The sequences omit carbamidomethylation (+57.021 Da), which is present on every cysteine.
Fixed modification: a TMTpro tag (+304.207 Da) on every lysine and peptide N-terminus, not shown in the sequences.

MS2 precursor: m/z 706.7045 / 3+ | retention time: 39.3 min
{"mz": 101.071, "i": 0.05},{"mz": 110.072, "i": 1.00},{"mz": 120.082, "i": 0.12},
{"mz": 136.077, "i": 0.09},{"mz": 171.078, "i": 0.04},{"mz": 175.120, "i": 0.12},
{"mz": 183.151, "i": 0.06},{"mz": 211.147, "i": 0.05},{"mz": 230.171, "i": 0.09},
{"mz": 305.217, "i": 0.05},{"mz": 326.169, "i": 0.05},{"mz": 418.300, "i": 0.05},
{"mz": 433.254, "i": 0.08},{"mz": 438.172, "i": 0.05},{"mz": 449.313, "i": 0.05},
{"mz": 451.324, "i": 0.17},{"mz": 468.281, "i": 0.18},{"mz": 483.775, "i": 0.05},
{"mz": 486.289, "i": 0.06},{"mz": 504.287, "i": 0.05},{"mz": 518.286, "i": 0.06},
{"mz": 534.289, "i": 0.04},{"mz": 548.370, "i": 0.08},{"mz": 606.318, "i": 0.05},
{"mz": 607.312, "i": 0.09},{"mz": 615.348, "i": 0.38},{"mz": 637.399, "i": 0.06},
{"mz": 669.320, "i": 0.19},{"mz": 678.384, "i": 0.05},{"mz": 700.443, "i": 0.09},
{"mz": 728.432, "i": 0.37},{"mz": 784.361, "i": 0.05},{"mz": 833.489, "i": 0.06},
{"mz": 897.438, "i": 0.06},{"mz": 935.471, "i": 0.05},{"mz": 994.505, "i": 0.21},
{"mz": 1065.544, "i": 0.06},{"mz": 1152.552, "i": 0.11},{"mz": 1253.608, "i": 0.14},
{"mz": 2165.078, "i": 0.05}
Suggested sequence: YFLHTSAPLDYETTR, 0.99
Modified residues: only the fixed ones | Elemental formula: C91[13C]7H145N21[15N]2O29 | Calculated monoisotopic mass: 2117.0754 Da | Mass error: +7.7 ppm | Matched intensity: 74% | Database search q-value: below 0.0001 | Protein: Protocadherin 7 (Pcdh7, A0A0A6YY83) | Residues: 485-499 | Residues whose order the peaks leave open: S6-A7, Y11-T14
Interpreted peaks:
{"mz": 101.071, "i": 0.05} "?",{"mz": 110.072, "i": 1.00} "immonium H",{"mz": 120.082, "i": 0.12} "immonium F",
{"mz": 136.077, "i": 0.09} "immonium Y",{"mz": 171.078, "i": 0.04} "?",{"mz": 175.120, "i": 0.12} "y1",
{"mz": 183.151, "i": 0.06} "int PL-CO",{"mz": 211.147, "i": 0.05} "int PL",{"mz": 230.171, "i": 0.09} "?",
{"mz": 305.217, "i": 0.05} "cleaved tag",{"mz": 326.169, "i": 0.05} "?",{"mz": 418.300, "i": 0.05} "?",
{"mz": 433.254, "i": 0.08} "b4 2+",{"mz": 438.172, "i": 0.05} "?",{"mz": 449.313, "i": 0.05} "?",
{"mz": 451.324, "i": 0.17} "?",{"mz": 468.281, "i": 0.18} "b1",{"mz": 483.775, "i": 0.05} "b5 2+",
{"mz": 486.289, "i": 0.06} "?",{"mz": 504.287, "i": 0.05} "?",{"mz": 518.286, "i": 0.06} "b6-H2O 2+",
{"mz": 534.289, "i": 0.04} "?",{"mz": 548.370, "i": 0.08} "?",{"mz": 606.318, "i": 0.05} "?",
{"mz": 607.312, "i": 0.09} "?",{"mz": 615.348, "i": 0.38} "b2",{"mz": 637.399, "i": 0.06} "?",
{"mz": 669.320, "i": 0.19} "y5",{"mz": 678.384, "i": 0.05} "?",{"mz": 700.443, "i": 0.09} "a3",
{"mz": 728.432, "i": 0.37} "b3",{"mz": 784.361, "i": 0.05} "y6",{"mz": 833.489, "i": 0.06} "?",
{"mz": 897.438, "i": 0.06} "y7",{"mz": 935.471, "i": 0.05} "?",{"mz": 994.505, "i": 0.21} "y8",
{"mz": 1065.544, "i": 0.06} "?",{"mz": 1152.552, "i": 0.11} "y10",{"mz": 1253.608, "i": 0.14} "y11",
{"mz": 2165.078, "i": 0.05} "?"

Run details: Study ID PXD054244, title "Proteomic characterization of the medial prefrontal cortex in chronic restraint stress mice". The specimen is from Mus musculus. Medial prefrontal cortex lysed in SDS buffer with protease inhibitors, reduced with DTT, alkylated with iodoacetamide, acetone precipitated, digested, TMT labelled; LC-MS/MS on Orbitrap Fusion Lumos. The sample: material: medial prefrontal cortex. The proteins were cleaved with trypsin. Data acquired on Orbitrap Fusion Lumos.